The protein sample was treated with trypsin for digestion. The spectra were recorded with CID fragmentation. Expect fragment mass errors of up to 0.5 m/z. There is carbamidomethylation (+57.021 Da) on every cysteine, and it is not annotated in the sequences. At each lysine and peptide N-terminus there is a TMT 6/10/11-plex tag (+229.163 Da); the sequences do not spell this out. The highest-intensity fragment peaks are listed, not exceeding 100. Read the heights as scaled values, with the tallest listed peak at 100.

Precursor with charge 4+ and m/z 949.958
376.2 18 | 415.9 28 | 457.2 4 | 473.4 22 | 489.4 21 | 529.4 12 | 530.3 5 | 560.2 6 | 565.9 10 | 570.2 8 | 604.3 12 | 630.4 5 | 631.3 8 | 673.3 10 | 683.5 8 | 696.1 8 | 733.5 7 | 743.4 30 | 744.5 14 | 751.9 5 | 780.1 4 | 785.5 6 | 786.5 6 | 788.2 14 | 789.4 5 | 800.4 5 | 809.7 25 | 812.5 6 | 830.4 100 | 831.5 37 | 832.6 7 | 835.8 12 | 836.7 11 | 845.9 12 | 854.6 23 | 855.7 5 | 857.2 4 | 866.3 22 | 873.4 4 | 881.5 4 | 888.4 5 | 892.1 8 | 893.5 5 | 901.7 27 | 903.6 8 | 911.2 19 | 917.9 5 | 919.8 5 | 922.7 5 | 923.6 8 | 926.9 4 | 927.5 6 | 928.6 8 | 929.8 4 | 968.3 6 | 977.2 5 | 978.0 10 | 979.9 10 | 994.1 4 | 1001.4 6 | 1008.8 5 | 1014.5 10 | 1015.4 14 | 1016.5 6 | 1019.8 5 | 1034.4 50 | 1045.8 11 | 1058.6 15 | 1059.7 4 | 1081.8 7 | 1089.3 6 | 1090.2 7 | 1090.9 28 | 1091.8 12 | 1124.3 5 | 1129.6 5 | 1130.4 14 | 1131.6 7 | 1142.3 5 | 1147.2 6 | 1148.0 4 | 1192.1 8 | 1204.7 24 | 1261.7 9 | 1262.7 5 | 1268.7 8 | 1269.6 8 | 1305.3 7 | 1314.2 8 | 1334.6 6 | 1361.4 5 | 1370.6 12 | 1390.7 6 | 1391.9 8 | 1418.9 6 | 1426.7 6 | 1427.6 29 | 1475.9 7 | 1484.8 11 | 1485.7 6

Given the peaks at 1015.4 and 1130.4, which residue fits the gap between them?
The residue matching the gap of 115.0 is aspartate (D), residue mass 115.0.

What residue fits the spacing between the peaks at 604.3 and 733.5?
Gap: 129.2 | Match: glutamate (E) | Residue mass: 129.0

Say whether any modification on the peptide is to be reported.
No modifications to list.

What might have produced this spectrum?
LWTLSANDMEDDSMDLIDSDELLDPEDLK
How sure: confident
Other possibilities: nothing close

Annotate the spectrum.
376.2: y1; 415.9: y5 2+ or b5 2+; 473.4: y6 2+; 489.4: y2; 529.4: b2; 530.3: b2 isotope; 565.9: b8 2+; 604.3: y3; 630.4: b3; 733.5: y4; 743.4: b4; 744.5: b4 isotope; 809.7: y12 2+; 830.4: y5 or b5; 927.5: y6-H2O; 979.9: y15 2+; 1015.4: b7; 1016.5: b7 isotope; 1034.4: b16 2+; 1045.8: y16 2+; 1058.6: y7; 1059.7: y7 isotope; 1090.9: b17 2+; 1130.4: b8; 1131.6: b8 isotope; 1261.7: b9; 1262.7: b9 isotope; 1268.7: y20 2+; 1390.7: b10; 1426.7: b23 2+

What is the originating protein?
Anamorsin (CIAPIN1, Q6FI81), residues 197 to 225.